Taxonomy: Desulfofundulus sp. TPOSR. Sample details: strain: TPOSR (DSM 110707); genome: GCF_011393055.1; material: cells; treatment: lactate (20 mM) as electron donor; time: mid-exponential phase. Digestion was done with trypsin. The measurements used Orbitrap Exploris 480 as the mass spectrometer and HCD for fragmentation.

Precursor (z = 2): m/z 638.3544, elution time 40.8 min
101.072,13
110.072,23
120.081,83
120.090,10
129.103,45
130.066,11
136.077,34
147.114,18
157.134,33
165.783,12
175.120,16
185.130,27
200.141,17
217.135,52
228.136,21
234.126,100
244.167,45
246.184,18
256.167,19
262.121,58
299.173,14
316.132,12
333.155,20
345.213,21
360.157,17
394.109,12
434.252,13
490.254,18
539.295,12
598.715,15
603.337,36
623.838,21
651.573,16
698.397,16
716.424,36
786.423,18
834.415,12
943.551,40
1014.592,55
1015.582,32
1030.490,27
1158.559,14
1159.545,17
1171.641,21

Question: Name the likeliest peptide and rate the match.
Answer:
1) NFANLLLEDVK	0.99

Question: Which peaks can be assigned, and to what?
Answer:
ion	m/z
imm F	120.081
y1-H2O	129.103
y1	147.114
int(NL-CO)	200.141
int(NL)	228.136
a2	234.126
y2	246.184
b2	262.121
int(ANL)	299.173
b3-NH3	316.132
b3	333.155
y4	490.254
y5	603.337
y6	716.424
y8	943.551
y9	1014.592

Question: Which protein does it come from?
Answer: Small ribosomal subunit protein uS3 (rpsC, A0A1M6G884, Desulfofundulus thermosubterraneus), residues 28 to 38.

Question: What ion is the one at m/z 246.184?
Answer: Identity of m/z 246.184: y2 - the last 2 residues (VK), charge 1+.

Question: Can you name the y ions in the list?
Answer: y1, y2, y4, y5, y6, y8 and y9.